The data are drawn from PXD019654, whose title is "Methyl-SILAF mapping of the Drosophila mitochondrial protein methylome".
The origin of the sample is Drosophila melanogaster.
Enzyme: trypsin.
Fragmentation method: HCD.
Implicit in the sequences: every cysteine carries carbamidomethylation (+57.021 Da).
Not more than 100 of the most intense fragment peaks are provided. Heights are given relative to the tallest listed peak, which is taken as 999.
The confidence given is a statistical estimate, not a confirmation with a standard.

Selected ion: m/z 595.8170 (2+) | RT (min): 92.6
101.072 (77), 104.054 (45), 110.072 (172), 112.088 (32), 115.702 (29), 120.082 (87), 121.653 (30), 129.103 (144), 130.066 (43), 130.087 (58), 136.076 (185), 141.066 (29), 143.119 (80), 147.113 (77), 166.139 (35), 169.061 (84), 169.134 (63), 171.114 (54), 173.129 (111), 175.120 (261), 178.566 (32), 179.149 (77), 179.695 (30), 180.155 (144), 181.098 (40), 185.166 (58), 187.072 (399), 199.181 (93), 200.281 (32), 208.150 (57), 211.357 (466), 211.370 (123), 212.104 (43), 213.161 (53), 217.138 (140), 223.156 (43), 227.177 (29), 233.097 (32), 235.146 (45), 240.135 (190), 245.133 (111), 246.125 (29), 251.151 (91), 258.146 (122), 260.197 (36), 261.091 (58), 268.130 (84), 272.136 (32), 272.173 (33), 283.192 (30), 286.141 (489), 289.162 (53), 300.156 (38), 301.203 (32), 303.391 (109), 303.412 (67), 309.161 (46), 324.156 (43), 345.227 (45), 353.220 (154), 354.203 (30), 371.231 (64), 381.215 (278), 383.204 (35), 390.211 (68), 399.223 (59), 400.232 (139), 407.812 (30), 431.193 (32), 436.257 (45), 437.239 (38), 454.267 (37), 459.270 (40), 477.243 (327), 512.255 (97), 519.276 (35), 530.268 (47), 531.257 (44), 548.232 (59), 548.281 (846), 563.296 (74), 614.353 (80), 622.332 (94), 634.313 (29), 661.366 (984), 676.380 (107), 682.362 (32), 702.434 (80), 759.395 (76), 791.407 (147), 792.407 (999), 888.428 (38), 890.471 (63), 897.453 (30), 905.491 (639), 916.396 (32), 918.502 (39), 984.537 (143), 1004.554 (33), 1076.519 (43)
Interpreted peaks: 104.054 is immonium M; 112.088 is immonium R-NH3; 169.061 is b_2-H2O; 175.120 is y_1; 185.166 is internal-VL-CO; 187.072 is b_2; 213.161 is internal-VL; 217.138 is internal-LM-CO; 245.133 is internal-LM; 258.146 is a_3; 268.130 is b_3-H2O; 272.136 is y_2-NH3; 286.141 is b_3; 289.162 is y_2; 371.231 is a_4; 381.215 is b_4-H2O; 390.211 is y_3; 399.223 is b_4; 477.243 is y_4; 512.255 is b_5-H2O; 530.268 is b_5; 531.257 is y_5-NH3; 548.281 is y_5; 661.366 is y_6; 792.407 is y_7; 905.491 is y_8; 1004.554 is y_9
ID: EGVLMLASTNR, probability 99%
Theoretical neutral mass: 1189.6125 Da | Error: +5.8 ppm | Matched intensity: 55% | Protein match: EG:100G10.7 protein (Spg7, O76867) | Location: 481-491 | Taxon: Drosophila melanogaster | Precursor neutral mass: 1189.619 Da | Order taken from the database: E1-G2